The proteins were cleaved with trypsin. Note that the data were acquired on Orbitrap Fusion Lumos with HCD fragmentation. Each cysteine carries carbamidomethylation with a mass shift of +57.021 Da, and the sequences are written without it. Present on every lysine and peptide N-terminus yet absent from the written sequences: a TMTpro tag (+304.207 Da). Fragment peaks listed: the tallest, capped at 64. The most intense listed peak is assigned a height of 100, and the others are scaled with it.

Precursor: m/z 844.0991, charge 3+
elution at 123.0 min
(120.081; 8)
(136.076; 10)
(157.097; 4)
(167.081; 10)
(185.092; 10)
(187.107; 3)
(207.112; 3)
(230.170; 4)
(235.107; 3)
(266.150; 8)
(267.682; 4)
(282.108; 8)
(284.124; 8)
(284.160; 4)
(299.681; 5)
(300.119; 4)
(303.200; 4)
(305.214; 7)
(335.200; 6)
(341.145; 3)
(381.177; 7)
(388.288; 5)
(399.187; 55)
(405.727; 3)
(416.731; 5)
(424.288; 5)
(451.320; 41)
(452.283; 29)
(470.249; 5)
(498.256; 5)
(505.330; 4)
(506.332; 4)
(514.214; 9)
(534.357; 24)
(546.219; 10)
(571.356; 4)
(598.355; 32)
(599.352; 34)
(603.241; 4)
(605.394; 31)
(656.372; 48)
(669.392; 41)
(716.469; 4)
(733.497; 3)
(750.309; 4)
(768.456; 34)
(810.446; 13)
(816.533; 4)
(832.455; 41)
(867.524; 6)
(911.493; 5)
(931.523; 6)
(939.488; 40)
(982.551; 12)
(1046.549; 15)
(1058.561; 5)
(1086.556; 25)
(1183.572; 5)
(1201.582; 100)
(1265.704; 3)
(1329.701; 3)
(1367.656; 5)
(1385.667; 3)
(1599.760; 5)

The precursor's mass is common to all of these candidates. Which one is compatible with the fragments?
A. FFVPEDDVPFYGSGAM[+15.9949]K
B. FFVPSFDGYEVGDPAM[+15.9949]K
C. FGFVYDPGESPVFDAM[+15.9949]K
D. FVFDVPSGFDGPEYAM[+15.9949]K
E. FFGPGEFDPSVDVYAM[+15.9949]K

The answer is FFGPGEFDPSVDVYAM[+15.9949]K, option E. Matching b and y ions: 7 for A, 7 for B, 7 for C, 9 for D and 19 for E.

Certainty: 99%
Fragment matches: 1201.582 = b8, 399.187 = internal-DPSV, 656.372 = b3, 451.320 = y1, 832.455 = y4, 669.392 = y3, 939.488 = b6, 599.352 = b2, 768.456 = y4-CH4SO, 598.355 = y2, 605.394 = y3-CH4SO, 452.283 = b1, 1086.556 = b7, 534.357 = y2-CH4SO, 1046.549 = y6, 810.446 = b5, 982.551 = y6-CH4SO, 185.092 = internal-PS, 167.081 = internal-PS-H2O, 136.076 = Y immonium, 546.219 = internal-PGEFD, 284.124 = internal-PGE, 120.081 = F immonium, 282.108 = internal-DPS-H2O, 266.150 = internal-PSV-H2O, 305.214 = intact tag, 867.524 = y5-CH4SO, 931.523 = y5, 335.200 = y3^2, 1183.572 = b8-H2O, 498.256 = internal-PSVDV, 424.288 = a1, 299.681 = y2^2, 416.731 = y4^2, 1599.760 = b12, 911.493 = a6, 1367.656 = b10-H2O, 1058.561 = a7, 157.097 = internal-PS-CO, 267.682 = y2-CH4SO^2, 303.200 = y3-CH4SO^2, 300.119 = internal-DPS, 284.160 = internal-PSV, 571.356 = a2, 1329.701 = y9, 341.145 = internal-GPGE, 207.112 = internal-YA-CO, 187.107 = internal-SV, 1265.704 = y9-CH4SO, 235.107 = internal-YA, 1385.667 = b10